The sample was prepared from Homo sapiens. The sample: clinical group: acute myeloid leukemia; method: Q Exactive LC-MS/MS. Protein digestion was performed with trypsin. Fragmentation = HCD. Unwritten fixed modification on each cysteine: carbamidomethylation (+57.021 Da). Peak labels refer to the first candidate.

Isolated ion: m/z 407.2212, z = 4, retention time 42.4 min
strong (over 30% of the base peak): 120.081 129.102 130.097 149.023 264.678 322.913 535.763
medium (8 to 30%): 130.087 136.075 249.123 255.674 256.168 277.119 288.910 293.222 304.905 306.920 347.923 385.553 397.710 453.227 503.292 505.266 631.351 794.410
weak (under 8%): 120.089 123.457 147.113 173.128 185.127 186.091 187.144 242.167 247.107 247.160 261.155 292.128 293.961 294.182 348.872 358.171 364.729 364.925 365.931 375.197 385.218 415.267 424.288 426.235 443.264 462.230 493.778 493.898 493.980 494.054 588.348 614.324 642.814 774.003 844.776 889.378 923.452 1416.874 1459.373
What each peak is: 147.113 = y1 +K, 261.155 = y2 +N, 375.197 = y3 +N, 503.292 = y4 +K, 631.351 = y5 +Q, 794.410 = y6 +Y, 397.710 = y6++, 923.452 = y7 +E, 462.230 = y7++, 535.763 = y8++ +F, 443.264 = b4, 129.102 = y1-H2O, 130.087 = y1-NH3, 358.171 = y3-NH3, 614.324 = y5-NH3, 453.227 = y7-H2O++, 426.235 = b4-NH3, 415.267 = a4, 120.081 = Imm-F, 136.075 = Imm-Y
Call: LKNSLFEYQKNNK
Confidence: very high
Also possible: none
Elemental formula: C73H116N20O22 | Mass error: -1.0 ppm | Matched intensity: 44% | From protein: Fibrinogen alpha chain (FGA, P02671) | Protein positions: 88-100 | Species: Homo sapiens | Measured neutral mass: 1624.856 Da | Residues the ladder does not order: L1-S4